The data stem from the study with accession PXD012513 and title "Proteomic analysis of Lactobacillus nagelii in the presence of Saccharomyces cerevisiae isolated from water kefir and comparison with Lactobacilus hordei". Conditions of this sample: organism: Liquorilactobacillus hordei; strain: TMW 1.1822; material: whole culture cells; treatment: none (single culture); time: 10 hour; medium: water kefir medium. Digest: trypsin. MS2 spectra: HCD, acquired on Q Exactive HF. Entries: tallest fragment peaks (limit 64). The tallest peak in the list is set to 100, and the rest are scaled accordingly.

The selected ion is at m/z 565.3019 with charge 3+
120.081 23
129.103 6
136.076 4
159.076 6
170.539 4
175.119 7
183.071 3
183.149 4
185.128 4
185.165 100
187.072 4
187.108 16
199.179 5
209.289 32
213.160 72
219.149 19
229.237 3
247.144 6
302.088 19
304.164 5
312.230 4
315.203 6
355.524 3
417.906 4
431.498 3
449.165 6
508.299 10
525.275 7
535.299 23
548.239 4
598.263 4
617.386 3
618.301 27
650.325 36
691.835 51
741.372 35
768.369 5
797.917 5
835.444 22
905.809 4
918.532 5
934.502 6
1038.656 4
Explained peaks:
y1: 175.119
y5: 535.299
y6: 650.325
y8: 835.444
y9: 934.502
y10^2: 525.275
y12^2: 618.301
y13^2: 691.835
y14^2: 741.372
y15^2: 797.917
b2: 213.160
b3: 312.230
a2: 185.165
int. GE-CO: 159.076
int. GE: 187.072
int. VF-CO: 219.149
int. VF: 247.144
int. VFG: 304.164
int. FGED: 449.165
immonium F: 120.081
ID: VLVFGEDVGKN(+0.98)GGVFR [99%]
Mods: deamidation on N11
Elemental formula: C77H120N20O23
Theoretical neutral mass: 1692.8835 Da
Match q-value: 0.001